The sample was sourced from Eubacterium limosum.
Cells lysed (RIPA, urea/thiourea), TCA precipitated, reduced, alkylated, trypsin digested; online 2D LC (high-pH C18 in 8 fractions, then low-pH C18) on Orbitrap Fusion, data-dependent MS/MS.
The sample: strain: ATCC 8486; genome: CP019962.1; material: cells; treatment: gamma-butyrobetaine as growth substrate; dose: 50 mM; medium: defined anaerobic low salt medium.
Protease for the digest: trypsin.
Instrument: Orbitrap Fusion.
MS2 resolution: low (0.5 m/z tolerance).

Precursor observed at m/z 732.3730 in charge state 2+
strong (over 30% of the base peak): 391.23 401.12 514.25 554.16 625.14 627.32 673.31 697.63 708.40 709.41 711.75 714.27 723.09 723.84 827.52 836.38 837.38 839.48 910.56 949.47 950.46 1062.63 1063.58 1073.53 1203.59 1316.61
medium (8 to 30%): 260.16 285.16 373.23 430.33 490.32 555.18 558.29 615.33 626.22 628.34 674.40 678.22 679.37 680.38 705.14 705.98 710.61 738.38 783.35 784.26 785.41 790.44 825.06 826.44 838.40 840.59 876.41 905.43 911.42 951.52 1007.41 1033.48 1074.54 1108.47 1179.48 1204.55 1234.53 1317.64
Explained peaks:
285.16 b3
391.23 y4
514.25 b6
554.16 y5
555.18 y5 M+1
625.14 y6
626.22 y6 M+1
627.32 b7
628.34 b7 M+1
708.40 b8-H2O
723.09 precursor-H2O^2
738.38 y7
837.38 y8
838.40 y8 M+1
839.48 b9
840.59 b9 M+1
910.56 b10
911.42 b10 M+1
950.46 y9
951.52 y9 M+1
1007.41 y10
1073.53 b11
1074.54 b11 M+1
1108.47 y11
1179.48 y12
1316.61 b14
1317.64 b14 M+1
Assignment: NAVATGLVLAYGEGE, secure
Modifications: none
Chemical formula: C64H102N16O23
Calculated monoisotopic mass: 1462.7304 Da
Precursor error: +0.7 ppm
Explained intensity: 48%
Observed mass: 1462.731 Da